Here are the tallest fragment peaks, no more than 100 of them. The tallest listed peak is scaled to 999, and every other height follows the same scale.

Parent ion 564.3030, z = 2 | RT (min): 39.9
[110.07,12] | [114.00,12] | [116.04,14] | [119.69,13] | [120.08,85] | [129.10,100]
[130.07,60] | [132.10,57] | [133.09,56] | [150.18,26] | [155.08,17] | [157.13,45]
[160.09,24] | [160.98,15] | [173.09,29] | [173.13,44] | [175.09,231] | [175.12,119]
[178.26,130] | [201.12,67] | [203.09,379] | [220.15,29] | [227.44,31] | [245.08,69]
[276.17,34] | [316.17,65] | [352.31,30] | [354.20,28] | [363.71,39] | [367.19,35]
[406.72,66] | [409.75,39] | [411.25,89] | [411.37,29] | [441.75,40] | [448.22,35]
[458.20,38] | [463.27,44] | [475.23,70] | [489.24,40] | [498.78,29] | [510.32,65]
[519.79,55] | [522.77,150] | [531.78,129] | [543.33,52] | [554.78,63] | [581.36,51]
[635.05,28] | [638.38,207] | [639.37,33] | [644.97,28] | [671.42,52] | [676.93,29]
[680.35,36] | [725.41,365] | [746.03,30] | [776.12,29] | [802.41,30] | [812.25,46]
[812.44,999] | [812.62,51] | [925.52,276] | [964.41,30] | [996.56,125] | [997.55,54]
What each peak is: 175.12 is y1, 411.25 is y3, 510.32 is y4, 581.36 is y5, 638.38 is y6, 725.41 is y7, 812.44 is y8, 406.72 is y8^2, 925.52 is y9, 463.27 is y9^2, 996.56 is y10, 498.78 is y10^2, 203.09 is b2, 316.17 is b3, 354.20 is y7-18^2, 175.09 is a2, 173.13 is int. IS-28, 201.12 is int. IS, 110.07 is imm H
Possible peptides:
* MAISSGAVVHR	0.99
Modified residues: none
Share of listed intensity explained: 60%
Bond coverage: 9 of 10
Protein match: Krueppel-like factor 16 (KLF16, Q9BXK1)
Residues: 17-27
Species: Homo sapiens
Residues whose order the peaks leave open: V9-H10

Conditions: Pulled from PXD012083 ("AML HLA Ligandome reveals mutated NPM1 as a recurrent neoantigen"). The sample was prepared from Homo sapiens. Sample conditions: clinical group: acute myeloid leukemia; extract: HLA-bound peptides (immunoprecipitation). The peptides were analyzed without enzymatic digestion. The peptide ions were fragmented by HCD.